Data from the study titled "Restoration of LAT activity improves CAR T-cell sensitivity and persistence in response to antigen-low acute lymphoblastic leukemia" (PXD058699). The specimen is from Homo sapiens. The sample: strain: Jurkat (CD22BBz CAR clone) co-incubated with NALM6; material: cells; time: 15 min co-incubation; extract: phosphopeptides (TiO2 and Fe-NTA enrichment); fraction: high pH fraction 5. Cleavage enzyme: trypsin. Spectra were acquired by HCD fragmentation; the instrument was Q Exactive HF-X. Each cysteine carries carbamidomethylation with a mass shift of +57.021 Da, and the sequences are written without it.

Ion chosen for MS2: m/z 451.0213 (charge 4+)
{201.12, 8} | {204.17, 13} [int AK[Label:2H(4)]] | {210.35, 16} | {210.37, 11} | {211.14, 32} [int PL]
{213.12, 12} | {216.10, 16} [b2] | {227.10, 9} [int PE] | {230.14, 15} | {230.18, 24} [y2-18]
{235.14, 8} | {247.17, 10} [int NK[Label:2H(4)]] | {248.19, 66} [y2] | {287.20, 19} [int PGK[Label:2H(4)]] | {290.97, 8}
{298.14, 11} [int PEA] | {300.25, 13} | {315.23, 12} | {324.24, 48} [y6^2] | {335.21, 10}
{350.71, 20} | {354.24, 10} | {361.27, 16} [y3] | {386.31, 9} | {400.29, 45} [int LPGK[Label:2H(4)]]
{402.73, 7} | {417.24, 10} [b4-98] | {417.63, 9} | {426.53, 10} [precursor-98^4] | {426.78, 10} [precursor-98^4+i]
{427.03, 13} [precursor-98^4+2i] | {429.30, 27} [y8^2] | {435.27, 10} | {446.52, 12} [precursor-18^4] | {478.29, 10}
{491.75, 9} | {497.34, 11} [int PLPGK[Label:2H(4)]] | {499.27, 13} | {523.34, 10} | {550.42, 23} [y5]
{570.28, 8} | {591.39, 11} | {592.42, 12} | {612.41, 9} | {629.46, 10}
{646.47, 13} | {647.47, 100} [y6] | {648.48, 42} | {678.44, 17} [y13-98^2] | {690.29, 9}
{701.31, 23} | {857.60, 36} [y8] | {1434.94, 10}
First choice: TNK[Label:2H(4)]S[Phospho]PEAK[Label:2H(4)]PLPGK[Label:2H(4)]LPK[Label:2H(4)] (confident, 99%)
PTMs: a SILAC label on K3, phosphorylation on S4, a SILAC label on K8, a SILAC label on K13 and a SILAC label on K16 | Chemical formula: C77H118[2H]16N21O25P | Share of listed intensity explained: 61% | Bond coverage: 6 of 15 | Protein: 28S rRNA (cytosine(4447)-C(5))-methyltransferase (NOP2, P46087) | Stretches of unproven order: T1-N2, K3-K8, P9-L10, G12-K13, P15-K16